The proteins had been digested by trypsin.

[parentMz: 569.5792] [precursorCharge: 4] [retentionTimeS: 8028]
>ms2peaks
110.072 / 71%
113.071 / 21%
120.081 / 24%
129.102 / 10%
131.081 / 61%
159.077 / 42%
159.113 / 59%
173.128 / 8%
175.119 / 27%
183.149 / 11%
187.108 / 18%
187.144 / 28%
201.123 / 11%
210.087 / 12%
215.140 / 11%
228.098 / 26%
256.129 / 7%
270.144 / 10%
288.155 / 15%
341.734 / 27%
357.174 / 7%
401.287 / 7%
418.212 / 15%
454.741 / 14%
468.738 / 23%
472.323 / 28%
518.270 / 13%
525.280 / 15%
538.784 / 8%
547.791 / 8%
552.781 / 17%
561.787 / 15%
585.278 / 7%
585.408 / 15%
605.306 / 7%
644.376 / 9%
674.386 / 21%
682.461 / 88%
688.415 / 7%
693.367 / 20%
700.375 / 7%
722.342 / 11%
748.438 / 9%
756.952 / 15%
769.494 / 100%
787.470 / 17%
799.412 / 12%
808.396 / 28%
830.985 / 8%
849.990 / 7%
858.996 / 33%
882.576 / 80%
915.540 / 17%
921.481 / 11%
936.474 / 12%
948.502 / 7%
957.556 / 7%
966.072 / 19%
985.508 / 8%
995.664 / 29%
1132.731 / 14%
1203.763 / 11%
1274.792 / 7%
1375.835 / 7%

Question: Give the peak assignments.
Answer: 175.119 is y_1 +R, 401.287 is y_3 +LL, 472.323 is y_4 +A, 585.408 is y_5 +L, 682.461 is y_6 +P, 341.734 is y_6++, 769.494 is y_7 +S, 882.576 is y_8 +L, 995.664 is y_9 +L, 1132.731 is y_10 +H, 1203.763 is y_11 +A, 1274.792 is y_12 +A, 1375.835 is y_13 +T, 688.415 is y_13++, 756.952 is y_14++ +H, 858.996 is y_16++ +GF, 915.540 is y_17++ +L, 966.072 is y_18++ +T, 644.376 is y_18+++, 159.077 is b_2 +AS, 748.438 is y_14-NH3++, 849.990 is y_16-H2O++, 957.556 is y_18-NH3++, 228.098 is b_3-H2O, 131.081 is a_2, 159.113 is int(SV-CO), 173.128 is int(VT-CO), 187.108 is int(SV), 187.144 is int(TL-CO), 201.123 is int(VT), 215.140 is int(TL), 270.144 is int(SVT-H2O), 288.155 is int(SVT), 110.072 is H immonium, 120.081 is F immonium

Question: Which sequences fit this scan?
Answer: ASSVTLGFHTAAHLLSPLALLR
Estimated confidence: 99%

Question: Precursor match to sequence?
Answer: The error is +1.3 ppm, given a calculated m/z of 569.5785.

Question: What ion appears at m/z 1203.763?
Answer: The annotation at m/z 1203.763 is y_11, which stands for the last 11 residues (AHLLSPLALLR), charge 1+.